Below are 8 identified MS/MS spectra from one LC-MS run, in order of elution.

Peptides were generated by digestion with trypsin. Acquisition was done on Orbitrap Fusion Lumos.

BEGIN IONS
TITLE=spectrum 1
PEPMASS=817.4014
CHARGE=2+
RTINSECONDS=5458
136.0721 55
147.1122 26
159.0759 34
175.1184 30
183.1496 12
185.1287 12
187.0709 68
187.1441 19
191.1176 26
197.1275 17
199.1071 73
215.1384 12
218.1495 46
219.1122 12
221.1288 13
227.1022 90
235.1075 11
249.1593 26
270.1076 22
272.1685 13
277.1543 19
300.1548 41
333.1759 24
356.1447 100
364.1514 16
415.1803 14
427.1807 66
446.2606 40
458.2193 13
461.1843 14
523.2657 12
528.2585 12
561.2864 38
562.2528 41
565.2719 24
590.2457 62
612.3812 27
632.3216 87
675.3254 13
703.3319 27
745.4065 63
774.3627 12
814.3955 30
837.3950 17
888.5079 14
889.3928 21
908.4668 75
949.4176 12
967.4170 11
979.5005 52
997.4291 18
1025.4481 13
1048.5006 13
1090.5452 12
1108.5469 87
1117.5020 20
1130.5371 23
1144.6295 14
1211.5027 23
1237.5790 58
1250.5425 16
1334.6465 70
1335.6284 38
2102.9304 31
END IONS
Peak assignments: y1 +K = 147.1122, y2 +A = 218.1495, y3 +D = 333.1759, y4 +L = 446.2606, y5 +D = 561.2864, y6 +A = 632.3216, y7 +I = 745.4065, y8 +Y = 908.4668, y9 +A = 979.5005, y10 +E = 1108.5469, y11 +E = 1237.5790, y12 +P = 1334.6465, b2 +DA = 187.0709, b3 +L = 300.1548, b8 = 889.3928, y10-H2O = 1090.5452, a2 = 159.0759, internal-AL = 185.1287, internal-PE-CO = 199.1071, internal-PE = 227.1022, internal-AY = 235.1075, internal-YI-CO = 249.1593, internal-YI = 277.1543, internal-PEE = 356.1447, internal-EAY = 364.1514, internal-ADLD = 415.1803, internal-PEEA = 427.1807, internal-PEEAY = 590.2457, internal-PEEAYI = 703.3319
Interpretation: DALPEEAYIADLDAK
Probability: 99%

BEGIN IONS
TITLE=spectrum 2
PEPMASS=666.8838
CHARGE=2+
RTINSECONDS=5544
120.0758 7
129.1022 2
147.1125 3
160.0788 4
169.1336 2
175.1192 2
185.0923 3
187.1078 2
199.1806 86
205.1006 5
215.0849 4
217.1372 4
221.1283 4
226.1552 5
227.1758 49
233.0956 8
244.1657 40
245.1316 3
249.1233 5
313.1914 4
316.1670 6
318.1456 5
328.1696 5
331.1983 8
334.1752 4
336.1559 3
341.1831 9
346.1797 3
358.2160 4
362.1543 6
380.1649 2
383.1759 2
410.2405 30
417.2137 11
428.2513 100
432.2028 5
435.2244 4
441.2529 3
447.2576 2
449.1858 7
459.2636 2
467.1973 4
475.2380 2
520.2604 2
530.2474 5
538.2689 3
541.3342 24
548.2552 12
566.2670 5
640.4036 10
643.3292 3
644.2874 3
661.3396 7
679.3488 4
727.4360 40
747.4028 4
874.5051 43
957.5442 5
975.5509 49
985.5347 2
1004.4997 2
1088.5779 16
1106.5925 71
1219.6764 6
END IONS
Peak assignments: y1 +K = 147.1125, y2 +P = 244.1657, y3 +S = 331.1983, y4 +P = 428.2513, y5 +I = 541.3342, y6 +V = 640.4036, y7 +S = 727.4360, y8 +F = 874.5051, y9 +T = 975.5509, y10 +M = 1106.5925, y11 +I = 1219.6764, b2 +II = 227.1758, b3 +M = 358.2160, b4 +T = 459.2636, y1-H2O = 129.1022, y2-H2O = 226.1552, y4-H2O = 410.2405, y9-H2O = 957.5442, y10-H2O = 1088.5779, b4-H2O = 441.2529, a2 = 199.1806, internal-PS = 185.0923, internal-SV = 187.1078, internal-MT-CO = 205.1006, internal-MT-H2O = 215.0849, internal-IM-CO = 217.1372, internal-TF-CO = 221.1283, internal-MT = 233.0956, internal-IM = 245.1316, internal-TF = 249.1233, internal-FSV-H2O = 316.1670, internal-TFS-H2O = 318.1456, internal-IMT-H2O = 328.1696, internal-FSV = 334.1752, internal-TFS = 336.1559, internal-IMT = 346.1797, internal-MTF-H2O = 362.1543, internal-MTF = 380.1649, internal-TFSV = 435.2244, internal-FSVI = 447.2576, internal-MTFS = 467.1973
Interpretation: IIMTFSVIPSPK
Probability: 99%

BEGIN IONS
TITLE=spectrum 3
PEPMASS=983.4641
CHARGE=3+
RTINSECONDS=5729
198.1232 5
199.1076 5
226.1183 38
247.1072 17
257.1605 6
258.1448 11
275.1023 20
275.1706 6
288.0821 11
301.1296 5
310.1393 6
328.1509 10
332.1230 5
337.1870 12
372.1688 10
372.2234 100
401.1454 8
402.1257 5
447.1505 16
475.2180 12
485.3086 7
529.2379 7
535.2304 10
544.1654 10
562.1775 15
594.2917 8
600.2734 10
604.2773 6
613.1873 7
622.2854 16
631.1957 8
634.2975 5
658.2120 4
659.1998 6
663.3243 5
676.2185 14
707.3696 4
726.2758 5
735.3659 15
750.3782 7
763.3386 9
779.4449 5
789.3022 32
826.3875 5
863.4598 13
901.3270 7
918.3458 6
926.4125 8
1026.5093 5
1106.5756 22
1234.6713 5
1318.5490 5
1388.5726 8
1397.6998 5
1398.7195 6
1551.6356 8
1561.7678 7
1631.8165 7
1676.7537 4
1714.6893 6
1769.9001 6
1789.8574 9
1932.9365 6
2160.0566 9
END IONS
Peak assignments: y2 +QK = 275.1706, y3 +P = 372.2234, y4 +I = 485.3086, y6 +FF = 779.4449, y9 +PTE = 1106.5756, y10 +K = 1234.6713, y17 = 2160.0566, b2 +[-17.0265]-QY = 275.1023, b3 +G = 332.1230, b4 +D = 447.1505, b5 +D = 562.1775, b6 +N = 676.2185, b7 +I = 789.3022, b8 +E = 918.3458, b12 = 1388.5726, b13 +Y = 1551.6356, b14 +Y = 1714.6893, y2-H2O = 257.1605, y2-NH3 = 258.1448, b5-H2O = 544.1654, b6-H2O = 658.2120, b8-NH3 = 901.3270, a2 = 247.1072, internal-PQ-CO = 198.1232, internal-PT = 199.1076, internal-PQ = 226.1183, internal-GDD = 288.0821, internal-YH = 301.1296, internal-PTE-H2O = 310.1393, internal-PTE = 328.1509, internal-YHA = 372.1688, internal-GDDN = 402.1257, internal-PTEF = 475.2180, internal-EVYH = 529.2379, internal-YHAY = 535.2304, internal-PTEFF = 622.2854, internal-PTEFFI = 735.3659
Interpretation: [-17.0265]-QYGDDNIEVYHAYYKPTEFFIPQK
Probability: 99%

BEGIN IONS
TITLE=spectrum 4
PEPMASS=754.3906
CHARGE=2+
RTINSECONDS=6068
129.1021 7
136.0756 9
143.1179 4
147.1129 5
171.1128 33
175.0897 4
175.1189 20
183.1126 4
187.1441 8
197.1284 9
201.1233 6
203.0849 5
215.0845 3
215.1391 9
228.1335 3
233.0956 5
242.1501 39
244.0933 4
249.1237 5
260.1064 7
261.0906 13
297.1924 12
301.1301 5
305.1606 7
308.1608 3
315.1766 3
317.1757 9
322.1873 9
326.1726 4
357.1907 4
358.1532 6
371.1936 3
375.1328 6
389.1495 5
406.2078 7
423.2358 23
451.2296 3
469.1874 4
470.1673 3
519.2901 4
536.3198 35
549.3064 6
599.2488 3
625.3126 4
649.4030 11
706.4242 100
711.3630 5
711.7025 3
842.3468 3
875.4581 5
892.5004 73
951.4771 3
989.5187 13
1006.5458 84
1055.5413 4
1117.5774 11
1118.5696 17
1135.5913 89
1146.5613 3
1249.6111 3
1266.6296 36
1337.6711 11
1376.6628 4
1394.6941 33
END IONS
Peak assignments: y1 +R = 175.1189, y2 +F = 322.1873, y3 +T = 423.2358, y4 +I = 536.3198, y5 +I = 649.4030, y6 +G = 706.4242, y7 +W = 892.5004, y8 +N = 1006.5458, y9 +E = 1135.5913, y10 +M = 1266.6296, y11 +A = 1337.6711, y12 +G = 1394.6941, b2 +IG = 171.1128, b3 +A = 242.1501, y2-NH3 = 305.1606, y3-NH3 = 406.2078, y4-NH3 = 519.2901, y8-NH3 = 989.5187, y9-H2O = 1117.5774, y9-NH3 = 1118.5696, y10-NH3 = 1249.6111, b6-NH3 = 599.2488, b8-NH3 = 842.3468, a2 = 143.1179, internal-AM-CO = 175.0897, internal-IT-CO = 187.1441, internal-IT-H2O = 197.1284, internal-AM = 203.0849, internal-IT = 215.1391, internal-ME-CO = 233.0956, internal-EN = 244.0933, internal-TF = 249.1237, internal-GAM = 260.1064, internal-ME = 261.0906, internal-NW = 301.1301, internal-WGI = 357.1907, internal-NWG = 358.1532, internal-MEN = 375.1328, internal-GAME = 389.1495
Interpretation: IGAMENWGIITFR
Probability: 99%

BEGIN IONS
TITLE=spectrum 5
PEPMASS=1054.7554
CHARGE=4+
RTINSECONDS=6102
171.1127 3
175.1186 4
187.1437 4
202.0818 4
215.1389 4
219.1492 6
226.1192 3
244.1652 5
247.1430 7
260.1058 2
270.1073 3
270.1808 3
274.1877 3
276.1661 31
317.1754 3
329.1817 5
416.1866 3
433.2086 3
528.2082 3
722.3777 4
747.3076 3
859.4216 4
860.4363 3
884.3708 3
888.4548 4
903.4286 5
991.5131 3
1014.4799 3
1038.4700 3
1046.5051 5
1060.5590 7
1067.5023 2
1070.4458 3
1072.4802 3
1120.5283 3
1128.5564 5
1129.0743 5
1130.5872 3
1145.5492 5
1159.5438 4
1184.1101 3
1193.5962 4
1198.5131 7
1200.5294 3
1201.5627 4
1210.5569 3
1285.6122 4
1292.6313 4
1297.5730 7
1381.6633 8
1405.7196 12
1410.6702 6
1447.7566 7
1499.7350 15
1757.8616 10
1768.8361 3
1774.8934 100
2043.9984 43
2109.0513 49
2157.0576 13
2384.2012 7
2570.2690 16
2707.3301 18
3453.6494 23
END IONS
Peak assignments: y1 +R = 175.1186, y2 +T = 276.1661, y9 = 1060.5590, y13 = 1447.7566, y16 +PTE = 1774.8934, y19 +PGD = 2043.9984, y20 +L = 2157.0576, y21^2 +V = 1128.5564, y22 +Q = 2384.2012, y23 +W = 2570.2690, y24 +H = 2707.3301, y30 = 3453.6494, b2 +SN = 202.0818, y16-NH3 = 1757.8616, y22-NH3^2 = 1184.1101, b6-NH3 = 528.2082, internal-VF-CO = 219.1492, internal-PQ = 226.1192, internal-VF = 247.1430, internal-C[+57.0215]V = 260.1058, internal-PGD = 270.1073, internal-PQC[+57.0215]VFD = 747.3076
Interpretation: SNTGGQAFPQC[+57.0215]VFDHWQVLPGDPTESGSRPFVVVQDTR
Probability: 90%

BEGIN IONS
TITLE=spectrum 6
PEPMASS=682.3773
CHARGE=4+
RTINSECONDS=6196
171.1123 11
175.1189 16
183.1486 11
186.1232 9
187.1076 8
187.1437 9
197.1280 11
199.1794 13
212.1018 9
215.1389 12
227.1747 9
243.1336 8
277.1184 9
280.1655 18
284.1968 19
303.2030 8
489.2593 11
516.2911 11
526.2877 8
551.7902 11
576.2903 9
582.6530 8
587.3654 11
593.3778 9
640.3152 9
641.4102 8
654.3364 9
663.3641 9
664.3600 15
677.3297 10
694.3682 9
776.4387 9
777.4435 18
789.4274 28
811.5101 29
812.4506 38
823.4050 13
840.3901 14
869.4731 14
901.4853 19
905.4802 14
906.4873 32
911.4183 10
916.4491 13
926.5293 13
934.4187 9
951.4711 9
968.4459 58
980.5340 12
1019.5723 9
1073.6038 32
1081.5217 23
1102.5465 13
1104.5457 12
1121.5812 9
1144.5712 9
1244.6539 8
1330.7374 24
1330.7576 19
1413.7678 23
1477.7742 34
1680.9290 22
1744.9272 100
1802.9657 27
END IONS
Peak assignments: y5 = 641.4102, y7 +GI = 811.5101, y8 +D = 926.5293, y9 +F = 1073.6038, y12 +GSI = 1330.7576, y13 +M[+15.9949] = 1477.7742, y16 +PGI = 1744.9272, y17^2 +G = 901.4853, b8 = 812.4506, y13-CH4SO = 1413.7678, y16-CH4SO = 1680.9290, internal-GPG = 212.1018, internal-PLSVE = 526.2877
Interpretation: TGKPLSVELGPGIM[+15.9949]GSIFDGIQRPLK
Probability: 90%

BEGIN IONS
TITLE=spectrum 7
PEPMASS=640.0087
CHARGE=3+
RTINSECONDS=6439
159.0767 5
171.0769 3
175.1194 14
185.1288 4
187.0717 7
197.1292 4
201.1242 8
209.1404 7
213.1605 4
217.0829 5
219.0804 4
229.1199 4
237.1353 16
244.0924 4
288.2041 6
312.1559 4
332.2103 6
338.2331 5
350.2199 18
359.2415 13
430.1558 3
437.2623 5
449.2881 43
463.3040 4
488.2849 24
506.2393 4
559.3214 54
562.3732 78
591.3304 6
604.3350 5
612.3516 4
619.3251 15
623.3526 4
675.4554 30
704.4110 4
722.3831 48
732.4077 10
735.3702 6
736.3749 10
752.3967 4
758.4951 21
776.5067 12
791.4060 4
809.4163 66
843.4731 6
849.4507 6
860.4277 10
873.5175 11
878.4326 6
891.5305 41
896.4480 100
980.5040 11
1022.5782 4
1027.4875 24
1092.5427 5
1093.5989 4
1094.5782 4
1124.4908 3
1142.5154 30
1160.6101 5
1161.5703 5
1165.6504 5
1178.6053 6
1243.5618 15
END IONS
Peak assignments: y1 +R = 175.1194, y2 +L = 288.2041, y3 +A = 359.2415, y4 +E = 488.2849, y5 +A = 559.3214, y6 +Y = 722.3831, y7 +S = 809.4163, y8 +S = 896.4480, y9 +M = 1027.4875, y10 +D = 1142.5154, y11 +T = 1243.5618, y13^2 +IL = 735.3702, b2 +HV = 237.1353, b3 +L = 350.2199, b4 +V = 449.2881, b5 +I = 562.3732, b6 +L = 675.4554, b6^2 = 338.2331, b7 +T = 776.5067, b8 +D = 891.5305, b9 +M = 1022.5782, y7-H2O = 791.4060, y8-H2O = 878.4326, b3-H2O = 332.2103, b7-H2O = 758.4951, b8-H2O = 873.5175, b8-H2O^2 = 437.2623, a2 = 209.1404, internal-AL = 185.1288, internal-VL = 213.1605, internal-TD = 217.0829, internal-MS = 219.0804
Interpretation: HVLVILTDMSSYAEALR
Probability: 99%

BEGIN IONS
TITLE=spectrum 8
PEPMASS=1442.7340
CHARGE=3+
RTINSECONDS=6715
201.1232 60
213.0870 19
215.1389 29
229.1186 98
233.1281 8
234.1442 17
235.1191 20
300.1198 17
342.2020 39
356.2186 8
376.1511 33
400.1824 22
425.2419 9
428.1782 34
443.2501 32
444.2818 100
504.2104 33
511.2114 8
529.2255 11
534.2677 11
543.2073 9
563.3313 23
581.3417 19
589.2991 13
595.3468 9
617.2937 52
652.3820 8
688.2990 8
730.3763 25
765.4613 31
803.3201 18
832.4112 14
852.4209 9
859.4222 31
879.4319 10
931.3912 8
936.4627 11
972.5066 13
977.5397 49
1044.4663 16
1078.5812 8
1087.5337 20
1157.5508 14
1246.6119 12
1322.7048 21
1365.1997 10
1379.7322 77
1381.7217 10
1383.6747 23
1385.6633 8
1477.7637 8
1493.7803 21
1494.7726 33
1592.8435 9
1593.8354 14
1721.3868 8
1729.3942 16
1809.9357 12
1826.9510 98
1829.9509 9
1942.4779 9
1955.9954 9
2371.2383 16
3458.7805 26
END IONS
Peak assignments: y2 +SK = 234.1442, y4 +PI = 444.2818, y5 +H = 581.3417, y6 +A = 652.3820, y7 +L = 765.4613, y9 +PD = 977.5397, y10 +T = 1078.5812, y12 +PF = 1322.7048, y13 +G = 1379.7322, y14 +N = 1493.7803, y15 +V = 1592.8435, y17 +PH = 1826.9510, y18 +E = 1955.9954, y36^2 = 1942.4779, b2 +DL = 229.1186, b3 +L = 342.2020, b4 +T = 443.2501, y5-H2O = 563.3313, y17-NH3 = 1809.9357, b4-H2O = 425.2419, b9-H2O = 852.4209, a2 = 201.1232, internal-PD = 213.0870, internal-LT = 215.1389, internal-PH = 235.1191, internal-PDS = 300.1198, internal-LIE = 356.2186, internal-PYD = 376.1511, internal-PDSGA = 428.1782, internal-PYDQ = 504.2104, internal-PDLAH = 534.2677, internal-PYDQL = 617.2937, internal-PYDQLI = 730.3763, y14+i = 1494.7726, y15+i = 1593.8354
Interpretation: DLLTPDSGAPYDQLIEIDLSTLEPHVNGPFTPDLAHPISK
Probability: 90%